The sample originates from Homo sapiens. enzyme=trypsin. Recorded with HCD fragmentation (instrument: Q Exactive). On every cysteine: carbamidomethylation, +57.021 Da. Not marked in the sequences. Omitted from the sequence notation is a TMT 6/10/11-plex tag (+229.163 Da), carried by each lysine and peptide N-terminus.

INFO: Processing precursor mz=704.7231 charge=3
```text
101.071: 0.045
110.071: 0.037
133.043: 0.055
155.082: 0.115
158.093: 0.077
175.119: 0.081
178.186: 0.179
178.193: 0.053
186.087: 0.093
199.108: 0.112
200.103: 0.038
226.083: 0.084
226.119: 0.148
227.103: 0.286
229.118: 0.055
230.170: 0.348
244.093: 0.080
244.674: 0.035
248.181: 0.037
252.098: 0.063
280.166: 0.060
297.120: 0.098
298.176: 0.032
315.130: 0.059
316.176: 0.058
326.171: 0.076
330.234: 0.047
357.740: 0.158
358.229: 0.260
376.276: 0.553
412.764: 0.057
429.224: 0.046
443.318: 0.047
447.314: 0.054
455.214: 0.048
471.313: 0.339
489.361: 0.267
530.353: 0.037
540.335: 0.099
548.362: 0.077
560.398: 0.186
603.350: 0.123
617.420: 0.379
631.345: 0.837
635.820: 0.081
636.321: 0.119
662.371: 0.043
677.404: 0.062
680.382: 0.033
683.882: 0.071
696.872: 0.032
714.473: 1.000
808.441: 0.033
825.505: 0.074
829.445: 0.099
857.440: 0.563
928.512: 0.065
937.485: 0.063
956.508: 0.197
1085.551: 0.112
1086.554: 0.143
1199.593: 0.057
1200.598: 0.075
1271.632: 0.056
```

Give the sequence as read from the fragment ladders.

The precursor's neutral mass is 2111.147 Da, given m/z 704.7231 and charge 3+.

y ladder, starting at 19.018 for water plus a proton, read from the C-terminus:
y1 376.276: +357.258 = K(+229.16)
y2 489.361: +113.085 = L/I
y3 560.398: +71.037 = A
y4 617.420: +57.022 = G
y5 714.473: +97.053 = P
Whole peptide (MH+) minus the last y ion: 1397.68 = a stretch that the mass alone does not identify

b ladder as read from the N-terminus, with a proton (1.007) as the base:
b1 358.229: +357.222 = Q with the terminal +229.16
b2 471.313: +113.084 = L/I
b3 631.345: +160.032 = C(+57.02)
b5 857.440: +226.095 = a gap consistent with E + P
b6 956.508: +99.068 = V
b7 1085.551: +129.043 = E
b8 1199.593: +114.042 = N

From b 1199.593, y 714.473 and the neutral mass: 199.10 = a gap consistent with A + Q

Together the steps give QLC[gap 226.095]VEN[gap 199.10]PGALK, with each open stretch written as its mass. L = Leu or Ile.

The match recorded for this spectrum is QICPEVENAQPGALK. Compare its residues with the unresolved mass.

Gap 226.095 -> PE (226.095)
Gap 199.10 -> AQ (199.096)
The peptide's calculated mass is 2111.145 Da.

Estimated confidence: 0.99
Peak identities: 101.071: imm Q; 133.043: imm C(cam); 155.082: PG internal; 158.093: NA-CO internal; 186.087: NA internal; 199.108: PE-CO internal; 200.103: AQ internal; 226.083: EN-H2O internal; 226.119: QP internal; 227.103: PE internal; 229.118: EV internal; 230.170: whole tag; 244.093: EN internal; 297.120: ENA-H2O internal; 315.130: ENA internal; 326.171: PEV internal; 330.234: a1; 357.740: y5^2; 358.229: b1; 376.276: y1; 443.318: a2; 455.214: PEVE internal; 471.313: b2; 489.361: y2; 560.398: y3; 603.350: a3; 617.420: y4; 631.345: b3; 683.882: y11-H2O^2; 714.473: y5; 825.505: y6-NH3; 829.445: a5; 857.440: b5; 928.512: a6; 956.508: b6; 1085.551: b7; 1086.554: b7 M+1; 1199.593: b8; 1200.598: b8 M+1
Probably mixed in: TFTTQETITNAETAK (3+, m/z 705.39): 447.314: y2; 548.362: y3; 677.404: y4; 680.382: b4; 808.441: b5; 937.485: b6